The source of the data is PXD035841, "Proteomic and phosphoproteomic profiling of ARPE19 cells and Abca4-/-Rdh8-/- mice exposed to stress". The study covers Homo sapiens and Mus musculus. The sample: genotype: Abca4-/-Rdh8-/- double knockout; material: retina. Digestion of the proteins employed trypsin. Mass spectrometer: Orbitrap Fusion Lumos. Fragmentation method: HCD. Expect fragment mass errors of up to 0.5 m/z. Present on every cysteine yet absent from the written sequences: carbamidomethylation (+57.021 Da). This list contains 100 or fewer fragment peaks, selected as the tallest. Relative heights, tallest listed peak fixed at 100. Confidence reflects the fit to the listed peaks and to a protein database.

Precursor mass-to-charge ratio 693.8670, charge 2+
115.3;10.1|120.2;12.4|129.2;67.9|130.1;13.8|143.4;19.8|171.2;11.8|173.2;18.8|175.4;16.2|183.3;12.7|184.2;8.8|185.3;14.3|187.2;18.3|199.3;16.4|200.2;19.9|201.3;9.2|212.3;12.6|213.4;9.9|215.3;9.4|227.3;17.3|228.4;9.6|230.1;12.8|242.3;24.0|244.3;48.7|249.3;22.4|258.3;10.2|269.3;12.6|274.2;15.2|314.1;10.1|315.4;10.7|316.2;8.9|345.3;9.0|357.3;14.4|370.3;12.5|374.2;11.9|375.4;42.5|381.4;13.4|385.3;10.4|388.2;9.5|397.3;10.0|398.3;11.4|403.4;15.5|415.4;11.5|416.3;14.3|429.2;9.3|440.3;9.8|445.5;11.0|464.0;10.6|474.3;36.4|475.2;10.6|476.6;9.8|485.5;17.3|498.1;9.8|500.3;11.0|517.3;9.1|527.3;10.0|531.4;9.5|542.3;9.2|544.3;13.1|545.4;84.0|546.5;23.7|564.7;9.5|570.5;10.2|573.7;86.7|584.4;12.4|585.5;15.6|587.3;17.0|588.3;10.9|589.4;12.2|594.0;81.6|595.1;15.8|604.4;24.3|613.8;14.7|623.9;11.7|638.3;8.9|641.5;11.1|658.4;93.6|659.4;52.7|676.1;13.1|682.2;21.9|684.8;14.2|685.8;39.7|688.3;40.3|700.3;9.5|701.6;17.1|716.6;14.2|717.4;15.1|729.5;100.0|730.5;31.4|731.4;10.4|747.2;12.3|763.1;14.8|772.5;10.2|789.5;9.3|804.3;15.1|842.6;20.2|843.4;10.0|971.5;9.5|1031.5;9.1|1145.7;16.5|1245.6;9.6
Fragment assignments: 115.3 a2 | 175.4 y1 | 212.3 b3-H2O | 230.1 b3 | 269.3 b4-H2O | 375.4 y3 | 388.2 a5 | 398.3 b5-H2O | 416.3 b5 | 474.3 y4 | 475.2 y4 M+1 | 517.3 a6 | 527.3 b6-H2O or y5-H2O | 545.4 y5 or b6 | 658.4 y6 or b7 | 684.8 p-H2O²⁺ | 685.8 p-NH3²⁺ | 729.5 y7 | 730.5 y7 M+1 | 842.6 y8 or b9 | 971.5 y9
Sequence: AASGEELALAVAER
Assignment confidence: firm
Mods: none
Monoisotopic mass: 1385.7151 Da
Precursor mass error: +3.2 ppm
Intensity explained: 31%
Protein: Retinaldehyde-binding protein 1 (Rlbp1, Q9Z275)
Residues: 74-87
Taxon: Mus musculus
Termini: one end was not made by the enzyme